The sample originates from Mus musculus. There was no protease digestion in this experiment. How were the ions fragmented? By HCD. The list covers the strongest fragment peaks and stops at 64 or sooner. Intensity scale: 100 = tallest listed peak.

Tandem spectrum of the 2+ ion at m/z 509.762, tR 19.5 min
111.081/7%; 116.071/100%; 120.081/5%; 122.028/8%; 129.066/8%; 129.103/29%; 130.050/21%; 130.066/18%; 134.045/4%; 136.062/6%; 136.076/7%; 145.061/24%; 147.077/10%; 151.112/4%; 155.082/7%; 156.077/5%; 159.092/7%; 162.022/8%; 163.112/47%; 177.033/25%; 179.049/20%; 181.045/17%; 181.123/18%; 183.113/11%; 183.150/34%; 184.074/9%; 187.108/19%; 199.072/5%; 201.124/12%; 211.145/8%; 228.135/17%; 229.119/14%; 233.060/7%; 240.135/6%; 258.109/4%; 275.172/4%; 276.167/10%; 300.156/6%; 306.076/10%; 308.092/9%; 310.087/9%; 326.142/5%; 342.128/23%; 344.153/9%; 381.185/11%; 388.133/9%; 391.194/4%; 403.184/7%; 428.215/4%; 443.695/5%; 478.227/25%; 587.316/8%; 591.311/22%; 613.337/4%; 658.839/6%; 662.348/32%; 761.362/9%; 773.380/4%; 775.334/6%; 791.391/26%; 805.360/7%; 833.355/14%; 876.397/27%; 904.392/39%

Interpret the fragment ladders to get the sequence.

The 2+ precursor ion, m/z 509.762, has neutral mass 1017.509 Da.

Starting from water plus a proton (19.018), the y series reads from the C-terminus:
y2 276.167: +257.149 = a gap consistent with E + K, or R + T
y3 391.194: +115.027 = D
y4 478.227: +87.033 = S
y5 591.311: +113.084 = L/I
y6 662.348: +71.037 = A
y7 791.391: +129.043 = E
Whole peptide (MH+) minus the last y ion: 227.13 = a gap consistent with A + R, or L/I + N, or Q + V

Here is the b series, read from the N-terminus and starting from a proton (1.007):
b? 129.066: +128.059 = a gap consistent with Q, or A + G
b? 228.135: +99.069 = V
b? 428.215: +200.080 = a gap consistent with A + E, or C + P

Together the steps give {128.059}VEALSD{257.149}, with each open stretch written as its mass. Mass does not tell L from I, so L stands for either.

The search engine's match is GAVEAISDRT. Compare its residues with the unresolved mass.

- GA: calculated 128.059, observed 128.059
- RT: calculated 257.149, observed 257.149
The peptide's calculated mass is 1017.509 Da.

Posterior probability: 0.99
Peak identities: 129.066 [b2], 228.135 [b3], 276.167 [y2], 391.194 [y3], 428.215 [b5], 478.227 [y4], 591.311 [y5], 662.348 [y6], 773.380 [y7-H2O], 791.391 [y7]